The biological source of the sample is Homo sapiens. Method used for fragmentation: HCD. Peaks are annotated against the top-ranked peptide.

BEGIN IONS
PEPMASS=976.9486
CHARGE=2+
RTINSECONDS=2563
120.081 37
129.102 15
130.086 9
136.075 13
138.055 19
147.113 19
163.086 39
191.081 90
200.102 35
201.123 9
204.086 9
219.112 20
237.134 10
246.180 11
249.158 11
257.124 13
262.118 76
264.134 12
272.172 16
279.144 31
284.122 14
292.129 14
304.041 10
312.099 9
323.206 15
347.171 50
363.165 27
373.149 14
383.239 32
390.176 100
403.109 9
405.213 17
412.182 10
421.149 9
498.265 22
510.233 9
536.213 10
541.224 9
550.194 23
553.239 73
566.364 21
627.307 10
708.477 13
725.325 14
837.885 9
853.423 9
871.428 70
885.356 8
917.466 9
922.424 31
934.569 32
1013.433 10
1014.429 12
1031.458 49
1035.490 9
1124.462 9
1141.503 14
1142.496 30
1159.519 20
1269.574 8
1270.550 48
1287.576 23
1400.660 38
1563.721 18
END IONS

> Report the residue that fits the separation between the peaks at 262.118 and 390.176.
The residue matching the gap of 128.058 is glutamine (Q), residue mass 128.059.

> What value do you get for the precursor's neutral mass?
In daltons, 1951.883, from (m/z − 1.00728) × 2.

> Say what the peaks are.
* 147.113 = y1 +K
* 246.180 = y2 +V
* 383.239 = y3 +H
* 498.265 = y4 +D
* 627.307 = y5 +E
* 871.428 = y7 +PF
* 1031.458 = y8 +C[+57.0215]
* 1159.519 = y9 +Q
* 1287.576 = y10 +Q
* 1400.660 = y11 +L
* 1563.721 = y12 +Y
* 191.081 = b1 +[+43.0058]-F
* 262.118 = b2 +A
* 390.176 = b3 +Q
* 553.239 = b4 +Y
* 129.102 = y1-H2O
* 130.086 = y1-NH3
* 853.423 = y7-H2O
* 1014.429 = y8-NH3
* 1141.503 = y9-H2O
* 1142.496 = y9-NH3
* 1269.574 = y10-H2O
* 1270.550 = y10-NH3
* 837.885 = y13-NH3^2
* 373.149 = b3-NH3
* 536.213 = b4-NH3
* 163.086 = a1
* 200.102 = internal AQ
* 237.134 = internal HV
* 257.124 = internal QQ
* 264.134 = internal QY-CO
* 292.129 = internal QY
* 363.165 = internal AQY
* 405.213 = internal QYL
* 725.325 = internal PFEDHV
* 120.081 = immonium F
* 136.075 = immonium Y

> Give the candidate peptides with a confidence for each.
[+43.0058]-FAQYLQQC[+57.0215]PFEDHVK
Conf.: 99%

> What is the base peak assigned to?
The ion observed at m/z 390.176 is b3. It represents the first 3 residues (FAQ), charge 1+.

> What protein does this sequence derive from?
Albumin (ALB, P02768), residues 51 to 65.

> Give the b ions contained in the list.
b1, b2, b3 and b4.

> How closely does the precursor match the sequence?
Since the calculated m/z is 976.9516, the error works out to -3.1 ppm.